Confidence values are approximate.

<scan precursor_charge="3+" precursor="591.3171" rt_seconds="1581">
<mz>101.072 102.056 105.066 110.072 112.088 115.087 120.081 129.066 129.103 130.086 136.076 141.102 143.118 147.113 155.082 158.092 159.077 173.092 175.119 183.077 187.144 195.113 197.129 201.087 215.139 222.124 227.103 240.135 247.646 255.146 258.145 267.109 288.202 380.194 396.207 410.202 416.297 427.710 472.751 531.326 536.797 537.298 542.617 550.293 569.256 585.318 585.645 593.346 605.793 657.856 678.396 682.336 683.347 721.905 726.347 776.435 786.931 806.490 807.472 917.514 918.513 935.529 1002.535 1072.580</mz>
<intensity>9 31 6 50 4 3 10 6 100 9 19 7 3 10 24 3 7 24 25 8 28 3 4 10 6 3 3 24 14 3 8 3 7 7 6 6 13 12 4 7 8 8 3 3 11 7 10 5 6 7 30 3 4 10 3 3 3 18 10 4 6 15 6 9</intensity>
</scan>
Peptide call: EAEKELHEKFDRLK 0.99
Modifications: none | Calculated monoisotopic mass: 1770.9264 Da | Matched intensity: 66% | Backbone bonds with an ion: 11 of 13 | Species: Homo sapiens | Observed mass: 1770.929 Da
Labelled peaks: 147.113 (y1 +K) | 416.297 (y3 +RL) | 531.326 (y4 +D) | 678.396 (y5 +F) | 806.490 (y6 +K) | 935.529 (y7 +E) | 1072.580 (y8 +H) | 536.797 (y8++) | 593.346 (y9++ +L) | 657.856 (y10++ +E) | 721.905 (y11++ +K) | 201.087 (b2 +EA) | 129.103 (y1-H2O) | 130.086 (y1-NH3) | 917.514 (y7-H2O) | 918.513 (y7-NH3) | 183.077 (b2-H2O) | 569.256 (b5-H2O) | 682.336 (b6-H2O) | 410.202 (b7-H2O++) | 102.056 (a1) | 173.092 (a2) | 585.318 (precursor-H2O+++) | 585.645 (precursor-NH3+++) | 240.135 (int EK-H2O) | 258.145 (int EK) | 267.109 (int HE) | 380.194 (int ELH) | 110.072 (immonium H) | 112.088 (immonium R-NH3) | 120.081 (immonium F) | 537.298 (y8++ isotope)

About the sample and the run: Taxon: Homo sapiens. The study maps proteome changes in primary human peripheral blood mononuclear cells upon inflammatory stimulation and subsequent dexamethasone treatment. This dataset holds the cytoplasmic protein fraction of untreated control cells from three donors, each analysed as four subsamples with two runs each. The enzyme used for digestion was trypsin. Fragmentation was carried out by HCD.